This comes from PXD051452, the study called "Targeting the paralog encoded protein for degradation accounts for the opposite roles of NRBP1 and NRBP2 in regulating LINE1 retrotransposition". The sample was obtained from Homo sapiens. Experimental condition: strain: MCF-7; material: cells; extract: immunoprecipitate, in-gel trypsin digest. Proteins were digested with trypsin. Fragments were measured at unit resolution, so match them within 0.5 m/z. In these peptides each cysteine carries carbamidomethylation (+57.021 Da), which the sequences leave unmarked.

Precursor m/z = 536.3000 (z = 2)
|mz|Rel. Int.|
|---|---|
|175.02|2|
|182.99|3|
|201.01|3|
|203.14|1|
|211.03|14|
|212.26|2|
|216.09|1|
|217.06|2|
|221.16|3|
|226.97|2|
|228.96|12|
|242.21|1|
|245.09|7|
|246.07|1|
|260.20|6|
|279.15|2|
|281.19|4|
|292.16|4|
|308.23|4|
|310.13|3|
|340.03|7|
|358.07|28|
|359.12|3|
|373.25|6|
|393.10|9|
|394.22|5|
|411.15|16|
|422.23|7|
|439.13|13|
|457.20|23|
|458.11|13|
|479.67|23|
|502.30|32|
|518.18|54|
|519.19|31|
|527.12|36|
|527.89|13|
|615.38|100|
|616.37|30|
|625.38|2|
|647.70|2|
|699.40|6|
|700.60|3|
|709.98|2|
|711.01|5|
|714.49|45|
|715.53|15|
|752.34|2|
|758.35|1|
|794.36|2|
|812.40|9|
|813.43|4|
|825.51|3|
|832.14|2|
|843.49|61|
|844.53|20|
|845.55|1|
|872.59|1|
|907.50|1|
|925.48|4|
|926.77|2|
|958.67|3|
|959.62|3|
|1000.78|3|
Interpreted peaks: 615.38 y5 | 843.49 y7 | 714.49 y6 | 527.12 precursor-18^2 | 502.30 y4 | 616.37 y5 isotope | 358.07 b3 | 457.20 b4 | 479.67 y8^2 | 844.53 y7 isotope | 715.53 y6 isotope | 211.03 b2-18 | 439.13 b4-18 | 228.96 b2 | 812.40 b7 | 422.23 y7^2 | 340.03 b3-18 | 699.40 b6 | 373.25 y3 | 260.20 y2 | 813.43 b7 isotope | 925.48 b8 | 308.23 y5^2 | 359.12 b3 isotope | 958.67 y8 | 825.51 y7-18 | 201.01 a2 | 700.60 b6 isotope | 794.36 b7-18 | 907.50 b8-18
Match: [Acetyl]-ADEVLEILK 0.65
Neutral mass: 1070.585 Da